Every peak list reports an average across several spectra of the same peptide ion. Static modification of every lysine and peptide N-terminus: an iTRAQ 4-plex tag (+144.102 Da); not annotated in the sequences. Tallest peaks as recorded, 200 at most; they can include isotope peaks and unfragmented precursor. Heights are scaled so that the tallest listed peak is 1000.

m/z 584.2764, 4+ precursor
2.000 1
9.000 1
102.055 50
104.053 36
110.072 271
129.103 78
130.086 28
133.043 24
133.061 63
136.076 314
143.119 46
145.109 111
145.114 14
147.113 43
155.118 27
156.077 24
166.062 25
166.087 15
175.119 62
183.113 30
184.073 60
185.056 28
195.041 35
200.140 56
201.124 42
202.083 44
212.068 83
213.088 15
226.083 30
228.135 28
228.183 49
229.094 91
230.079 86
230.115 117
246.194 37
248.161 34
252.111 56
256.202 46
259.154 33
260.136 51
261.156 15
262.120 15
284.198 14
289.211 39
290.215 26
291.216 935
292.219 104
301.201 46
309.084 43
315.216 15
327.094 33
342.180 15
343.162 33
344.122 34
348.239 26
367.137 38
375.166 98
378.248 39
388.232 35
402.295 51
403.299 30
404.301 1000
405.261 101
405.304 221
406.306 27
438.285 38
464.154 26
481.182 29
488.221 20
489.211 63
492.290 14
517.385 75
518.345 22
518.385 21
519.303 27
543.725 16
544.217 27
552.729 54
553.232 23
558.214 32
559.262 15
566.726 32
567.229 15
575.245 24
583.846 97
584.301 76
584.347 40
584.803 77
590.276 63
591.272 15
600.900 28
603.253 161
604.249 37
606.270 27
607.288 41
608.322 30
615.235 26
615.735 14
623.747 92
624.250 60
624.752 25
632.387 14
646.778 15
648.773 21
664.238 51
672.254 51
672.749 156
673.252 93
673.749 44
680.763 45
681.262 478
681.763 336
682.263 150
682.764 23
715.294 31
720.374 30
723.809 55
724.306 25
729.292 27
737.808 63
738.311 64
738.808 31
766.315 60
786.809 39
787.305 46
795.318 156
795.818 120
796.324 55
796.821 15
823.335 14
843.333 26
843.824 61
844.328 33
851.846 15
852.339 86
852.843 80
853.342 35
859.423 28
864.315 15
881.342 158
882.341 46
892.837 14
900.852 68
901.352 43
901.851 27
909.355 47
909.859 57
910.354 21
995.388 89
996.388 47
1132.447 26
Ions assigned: y2 = 404.301; y1 = 291.216; b10^2 = 681.262; b10^2+i = 681.763; imm Y = 136.076; imm H = 110.072; y2+i = 405.304; b4 = 603.253; b6 = 881.342; b10-NH3^2 = 672.749; b12^2 = 795.318; b10^2+2i = 682.263; b12^2+i = 795.818; whole tag = 145.109; y1+i = 292.219; b2 = 375.166; b10-NH3^2+i = 673.252; b9^2 = 623.747; internal NN = 229.094; b7 = 995.388; b13^2 = 852.339; internal DN = 230.079; b13^2+i = 852.843; y3 = 517.385; b14-NH3^2 = 900.852; a5 = 738.311; b3 = 489.211; b11^2 = 737.808; b13-NH3^2 = 843.824; b5 = 766.315; b9^2+i = 624.250; b14^2+i = 909.859; internal NH = 252.111; internal NI-CO = 200.140; b12^2+2i = 796.324; b1 = 260.136; b10-H2O^2 = 672.254; b14^2 = 909.355; b7+i = 996.388; b12-NH3^2+i = 787.305; b6+i = 882.341; internal DN-CO = 202.083; b10-NH3^2+2i = 673.749; b14-NH3^2+i = 901.352; b12-NH3^2 = 786.809; internal DNH = 367.137; b4+i = 604.249; a6 = 853.342; internal DNN = 344.122; internal NDI = 343.162; b13-NH3^2+i = 844.328; b8-NH3^2 = 558.214; b8^2 = 566.726; internal DNHN = 481.182; internal NI = 228.135; y2+2i = 406.306; b14-NH3^2+2i = 901.851; b11-NH3^2 = 729.292; b13-H2O^2 = 843.333; b8 = 1132.447; b9-NH3^2 = 615.235; b9^2+2i = 624.752; b10^2+3i = 682.764; b14^2+2i = 910.354; y3+i = 518.385; b8^2+i = 567.229; internal NNI = 342.180; b12^2+3i = 796.821; b6-NH3 = 864.315; b9-NH3^2+i = 615.735
Best candidate: DDNNYDNHNDIDNNIIK (confident, 99%)
Mods: only the fixed ones; Monoisotopic mass: 2333.0764 Da; Bond coverage: 16 of 16

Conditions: Taxon: Plasmodium falciparum. Dissociation method: HCD.